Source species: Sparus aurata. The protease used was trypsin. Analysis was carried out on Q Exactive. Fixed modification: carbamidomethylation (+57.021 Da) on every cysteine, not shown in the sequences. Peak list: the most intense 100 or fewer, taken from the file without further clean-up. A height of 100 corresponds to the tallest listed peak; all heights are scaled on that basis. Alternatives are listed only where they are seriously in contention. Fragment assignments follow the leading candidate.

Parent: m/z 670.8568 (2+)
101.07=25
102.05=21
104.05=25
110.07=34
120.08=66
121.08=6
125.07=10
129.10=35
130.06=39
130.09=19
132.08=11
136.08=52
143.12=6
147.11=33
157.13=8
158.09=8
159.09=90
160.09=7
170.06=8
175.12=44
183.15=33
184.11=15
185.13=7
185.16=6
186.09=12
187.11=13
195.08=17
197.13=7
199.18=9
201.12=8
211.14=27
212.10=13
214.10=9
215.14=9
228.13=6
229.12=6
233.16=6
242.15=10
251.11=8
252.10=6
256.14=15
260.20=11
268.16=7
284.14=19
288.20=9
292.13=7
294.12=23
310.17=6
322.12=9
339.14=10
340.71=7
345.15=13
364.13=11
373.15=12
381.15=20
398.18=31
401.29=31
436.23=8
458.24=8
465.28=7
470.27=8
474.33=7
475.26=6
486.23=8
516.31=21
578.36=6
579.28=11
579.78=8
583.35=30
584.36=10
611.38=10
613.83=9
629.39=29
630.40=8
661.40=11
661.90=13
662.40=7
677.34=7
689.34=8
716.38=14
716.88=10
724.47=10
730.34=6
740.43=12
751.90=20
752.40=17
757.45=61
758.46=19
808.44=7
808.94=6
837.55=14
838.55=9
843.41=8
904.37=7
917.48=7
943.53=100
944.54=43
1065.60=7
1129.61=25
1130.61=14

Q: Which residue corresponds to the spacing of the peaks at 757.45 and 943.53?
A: The interval measures 186.08 and matches tryptophan (W), residue mass 186.08.

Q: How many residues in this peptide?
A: Residue count: 10.

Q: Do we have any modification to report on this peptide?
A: None.

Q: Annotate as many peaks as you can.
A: 175.12 is y1 +R, 288.20 is y2 +L, 401.29 is y3 +L, 516.31 is y4 +D, 629.39 is y5 +L, 757.45 is y6 +Q, 943.53 is y7 +W, 1129.61 is y8 +W, 613.83 is y9++ +P, 212.10 is b2 +NP, 398.18 is b3 +W, 158.09 is y1-NH3, 611.38 is y5-H2O, 740.43 is y6-NH3, 195.08 is b2-NH3, 381.15 is b3-NH3, 184.11 is a2, 101.07 is immonium Q, 159.09 is immonium W, 160.09 is immonium W M+1, 630.40 is y5 M+1, 758.46 is y6 M+1, 944.54 is y7 M+1, 1130.61 is y8 M+1

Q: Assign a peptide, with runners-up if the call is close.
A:
1) NPWWQLDLLR (prob. 99%)

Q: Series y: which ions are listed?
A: y1, y2, y3, y4, y5, y6, y7, y8 and y9.

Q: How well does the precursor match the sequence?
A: m/z (calc) = 670.8591; error = -3.5 ppm.

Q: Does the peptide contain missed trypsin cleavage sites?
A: Missed cleavages: none.

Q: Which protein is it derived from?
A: F5/8 type C domain-containing protein (A0A671TNG7), residues 67 to 76; number of other genes with the same peptide: 2.